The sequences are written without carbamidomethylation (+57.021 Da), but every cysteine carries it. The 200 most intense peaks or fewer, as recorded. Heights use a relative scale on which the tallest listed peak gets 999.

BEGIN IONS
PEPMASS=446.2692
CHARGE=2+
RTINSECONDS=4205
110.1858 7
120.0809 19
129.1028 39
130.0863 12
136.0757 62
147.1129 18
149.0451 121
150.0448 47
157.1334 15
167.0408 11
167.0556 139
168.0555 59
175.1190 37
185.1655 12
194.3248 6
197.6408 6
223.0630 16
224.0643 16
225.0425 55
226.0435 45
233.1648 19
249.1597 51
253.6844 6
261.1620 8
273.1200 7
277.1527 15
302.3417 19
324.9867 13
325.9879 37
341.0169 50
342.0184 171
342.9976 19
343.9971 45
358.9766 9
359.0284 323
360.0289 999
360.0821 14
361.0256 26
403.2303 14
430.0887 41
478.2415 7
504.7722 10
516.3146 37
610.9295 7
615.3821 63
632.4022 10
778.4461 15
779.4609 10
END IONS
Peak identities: 175.1190 y1 +R; 403.2303 y3 +ID; 516.3146 y4 +I; 615.3821 y5 +V; 778.4461 y6 +Y; 277.1527 b2 +LY; 273.1200 y2-NH3; 249.1597 a2; 136.0757 Y immonium
Likeliest peptide: LYVIIDR
Match probability: 0.90
Alternative assignments: none close
Elemental formula: C42H70N10O11
Theoretical neutral mass: 890.5226 Da
Backbone bonds with an ion: 5 of 6
Protein match: Delta(24(24(1)))-sterol reductase ERG4 (ERG4, P25340)
Species: Saccharomyces cerevisiae
Precursor neutral mass: 890.524 Da
Residues the ladder does not order: I5-D6

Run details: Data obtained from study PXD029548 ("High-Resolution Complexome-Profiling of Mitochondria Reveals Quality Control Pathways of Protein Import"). This one is from Saccharomyces cerevisiae. Mitochondria (1 mg) isolated by differential centrifugation, solubilised in 1% digitonin, separated by blue native gradient PAGE, cryo-sliced (300 µm); slices digested and analysed by LC-MS/MS on an Orbitrap Exploris 480. The sample: material: isolated mitochondria; extract: digitonin-solubilised protein complexes, blue native gel slice; fraction: gel slice 113. Peptides were generated by digestion with trypsin. Acquisition instrument: Orbitrap Exploris 480.